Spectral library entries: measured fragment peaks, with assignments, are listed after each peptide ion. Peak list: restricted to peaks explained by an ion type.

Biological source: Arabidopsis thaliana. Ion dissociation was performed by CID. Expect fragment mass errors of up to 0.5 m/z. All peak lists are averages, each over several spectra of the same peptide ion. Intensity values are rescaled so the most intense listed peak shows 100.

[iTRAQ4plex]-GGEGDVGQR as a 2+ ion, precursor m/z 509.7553
202.13:2.1 = b1
388.30:12.5 = b3
389.35:1.7 = b3 iso1
445.25:3.8 = b4
446.35:1.1 = b4 iso1
459.32:100.0 = y4
460.30:19.0 = y4 iso1
500.97:22.4 = prec-H2O++
560.26:91.7 = b5
561.27:15.7 = b5 iso1
631.34:12.3 = y6
632.32:3.2 = y6 iso1
659.36:7.2 = b6
660.34:1.7 = b6 iso1
716.48:2.4 = b7
717.45:1.1 = b7 iso1
817.45:5.6 = y8
818.45:3.0 = y8 iso1
844.41:5.5 = b8
845.46:1.9 = b8 iso1
Assignment confidence: 0.99

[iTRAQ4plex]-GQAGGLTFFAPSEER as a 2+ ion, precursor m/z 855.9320
401.29:18.0 = b3
515.25:38.1 = b5
600.35:31.2 = a6
617.31:100.0 = y5
628.37:52.6 = b6
629.42:9.9 = b6 iso1
688.34:67.2 = y6
689.31:14.4 = y6 iso1
711.41:47.0 = b7-H2O
729.43:28.1 = b7
730.45:7.0 = b7 iso1
835.41:65.0 = y7
836.45:18.5 = y7 iso1
847.19:77.7 = prec-H2O++
858.49:8.9 = b8-H2O
982.44:62.8 = y8
983.46:24.3 = y8 iso1
995.56:11.2 = a9
1023.53:52.8 = b9
1024.52:19.9 = b9 iso1
1083.48:93.3 = y9
1084.48:42.5 = y9 iso1
1094.57:67.5 = b10
1095.56:35.5 = b10 iso1
1196.56:14.3 = y10
1253.64:27.8 = y11
1310.59:46.6 = y12
1311.59:29.0 = y12 iso1
1381.66:24.3 = y13
1382.64:15.6 = y13 iso1
Assignment confidence: 0.99

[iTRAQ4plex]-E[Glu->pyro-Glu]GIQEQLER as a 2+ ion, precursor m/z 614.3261
398.31:60.3 = a3
417.32:7.8 = y3
426.29:26.4 = b3
427.32:5.0 = b3 iso1
527.32:7.5 = y4-H2O
545.34:27.6 = y4
546.39:6.5 = y4 iso1
554.32:28.3 = b4
555.44:10.2 = b4 iso1
605.68:100.0 = prec-H2O++
656.38:6.0 = y5-H2O
674.41:25.6 = y5
675.40:5.5 = y5 iso1
683.36:17.4 = b5
684.35:5.9 = b5 iso1
784.46:11.2 = y6-H2O
785.44:16.7 = y6-NH3
802.44:80.6 = y6
803.43:25.4 = y6 iso1
811.48:15.0 = b6
812.46:6.9 = b6 iso1
924.55:9.0 = b7
1053.53:19.7 = b8
1054.48:7.8 = b8 iso1
Assignment confidence: 0.99